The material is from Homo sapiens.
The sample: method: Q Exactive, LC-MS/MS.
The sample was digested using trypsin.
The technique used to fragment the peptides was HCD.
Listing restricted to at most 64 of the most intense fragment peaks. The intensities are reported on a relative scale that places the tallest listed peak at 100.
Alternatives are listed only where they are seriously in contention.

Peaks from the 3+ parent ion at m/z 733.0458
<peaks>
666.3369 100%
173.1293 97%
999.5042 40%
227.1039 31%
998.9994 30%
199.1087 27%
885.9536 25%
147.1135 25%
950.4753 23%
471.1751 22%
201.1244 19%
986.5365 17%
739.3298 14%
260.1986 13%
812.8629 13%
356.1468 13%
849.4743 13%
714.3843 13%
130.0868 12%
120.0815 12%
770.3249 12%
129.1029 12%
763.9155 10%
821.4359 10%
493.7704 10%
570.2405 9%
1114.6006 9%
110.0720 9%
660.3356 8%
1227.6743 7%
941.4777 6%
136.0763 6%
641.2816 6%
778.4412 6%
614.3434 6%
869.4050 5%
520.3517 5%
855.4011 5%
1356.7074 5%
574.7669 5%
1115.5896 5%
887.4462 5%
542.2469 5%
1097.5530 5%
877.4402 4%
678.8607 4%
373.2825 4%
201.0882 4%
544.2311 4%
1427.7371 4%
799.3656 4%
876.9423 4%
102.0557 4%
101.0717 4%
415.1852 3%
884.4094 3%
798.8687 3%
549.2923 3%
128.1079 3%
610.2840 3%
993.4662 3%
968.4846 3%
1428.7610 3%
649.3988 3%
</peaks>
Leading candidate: SLPEEDVAEIQHAEEFLIK [confident]
Chemical formula: C98H153N23O34 | Error: +9.3 ppm | Intensity explained: 85%
Peak assignments:
<peaks>
666.3369 100% <y17^3>
173.1293 97% <a2>
999.5042 40% <y17^2+i>
227.1039 31% <internal-PE>
998.9994 30% <y17^2>
199.1087 27% <internal-PE-28>
885.9536 25% <y15^2>
147.1135 25% <y1>
950.4753 23% <y16^2>
471.1751 22% <internal-PEED>
201.1244 19% <b2>
986.5365 17% <y8>
739.3298 14% <?>
260.1986 13% <y2>
812.8629 13% <?>
356.1468 13% <internal-PEE>
849.4743 13% <y7>
714.3843 13% <y12^2>
130.0868 12% <y1-17>
120.0815 12% <immonium F>
770.3249 12% <?>
129.1029 12% <y1-18>
763.9155 10% <y13^2>
821.4359 10% <y14^2>
493.7704 10% <y8^2>
570.2405 9% <internal-PEEDV>
1114.6006 9% <y9>
110.0720 9% <immonium H>
660.3356 8% <?>
1227.6743 7% <y10>
941.4777 6% <y16-18^2>
136.0763 6% <?>
641.2816 6% <internal-PEEDVA>
778.4412 6% <y6>
614.3434 6% <y10^2>
869.4050 5% <?>
520.3517 5% <y4>
855.4011 5% <?>
1356.7074 5% <y11>
574.7669 5% <?>
1115.5896 5% <?>
887.4462 5% <?>
542.2469 5% <?>
1097.5530 5% <?>
877.4402 4% <y15-17^2>
678.8607 4% <y11^2>
373.2825 4% <y3>
201.0882 4% <internal-AE>
544.2311 4% <?>
1427.7371 4% <?>
799.3656 4% <?>
876.9423 4% <y15-18^2>
102.0557 4% <immonium E>
101.0717 4% <immonium Q>
415.1852 3% <internal-EDVA>
884.4094 3% <?>
798.8687 3% <?>
549.2923 3% <y9-17^2>
128.1079 3% <?>
610.2840 3% <?>
993.4662 3% <?>
968.4846 3% <?>
1428.7610 3% <?>
649.3988 3% <y5>
</peaks>